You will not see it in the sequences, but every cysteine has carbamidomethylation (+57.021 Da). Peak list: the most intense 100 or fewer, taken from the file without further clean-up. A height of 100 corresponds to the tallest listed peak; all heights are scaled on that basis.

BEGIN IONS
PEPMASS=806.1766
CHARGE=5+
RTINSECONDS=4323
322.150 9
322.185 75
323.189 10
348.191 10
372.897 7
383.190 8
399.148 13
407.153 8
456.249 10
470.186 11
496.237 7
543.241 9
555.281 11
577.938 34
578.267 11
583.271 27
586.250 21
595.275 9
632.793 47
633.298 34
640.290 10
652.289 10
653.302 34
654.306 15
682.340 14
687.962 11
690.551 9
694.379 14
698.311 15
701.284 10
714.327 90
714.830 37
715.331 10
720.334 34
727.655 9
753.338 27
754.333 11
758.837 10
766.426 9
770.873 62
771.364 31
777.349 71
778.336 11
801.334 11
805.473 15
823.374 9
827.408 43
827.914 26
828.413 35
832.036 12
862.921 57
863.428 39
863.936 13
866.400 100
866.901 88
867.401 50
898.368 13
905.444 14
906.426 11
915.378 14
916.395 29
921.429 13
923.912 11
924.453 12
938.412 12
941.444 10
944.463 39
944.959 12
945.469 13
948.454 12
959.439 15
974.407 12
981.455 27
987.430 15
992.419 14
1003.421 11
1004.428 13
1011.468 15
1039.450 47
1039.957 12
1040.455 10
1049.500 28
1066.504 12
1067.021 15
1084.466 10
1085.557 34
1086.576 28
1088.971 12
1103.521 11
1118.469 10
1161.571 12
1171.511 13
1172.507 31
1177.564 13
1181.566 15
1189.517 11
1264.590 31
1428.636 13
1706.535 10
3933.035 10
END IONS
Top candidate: SPHWGSTYSVSVVETDYDQYALLYSQGSKGPGEDFR isolated at M+1
Estimated confidence: fairly confident
Monoisotopic mass: 4024.8392 Da
Matched intensity: 50%
Stretches of unproven order: S1-H3, W4-S6, V10-S11, V12-Q19, G27-S28, P31-D34, F35-R36
Explained peaks: 322.185 -> y2, 720.334 -> y6, 777.349 -> y7, 905.444 -> y8, 1049.500 -> y10, 1177.564 -> y11, 1264.590 -> y12, 632.793 -> y12(2+), 714.327 -> y13(2+), 770.873 -> y14(2+), 827.408 -> y15(2+), 862.921 -> y16(2+), 944.463 -> y17(2+), 322.150 -> b3, 652.289 -> b6, 753.338 -> b7, 916.395 -> b8, 1003.421 -> b9, 1189.517 -> b11, 595.275 -> b11(2+), 898.368 -> b8-18, 1084.466 -> b10-18, 1171.511 -> b11-18, 586.250 -> b11-18(2+), 348.191 -> internal YAL, 399.148 -> internal PGED, 407.153 -> internal YDQ, 323.189 -> y2 isotope, 633.298 -> y12(2+) isotope, 714.830 -> y13(2+) isotope, 715.331 -> y13(2+) 2nd isotope, 827.914 -> y15(2+) isotope, 828.413 -> y15(2+) 2nd isotope, 863.428 -> y16(2+) isotope, 863.936 -> y16(2+) 2nd isotope, 944.959 -> y17(2+) isotope, 945.469 -> y17(2+) 2nd isotope, 1004.428 -> b9 isotope, 1172.507 -> b11-18 isotope

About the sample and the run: In terms of species, the sample is from Homo sapiens. Proteins were proteolysed with trypsin. Fragmentation was carried out by HCD.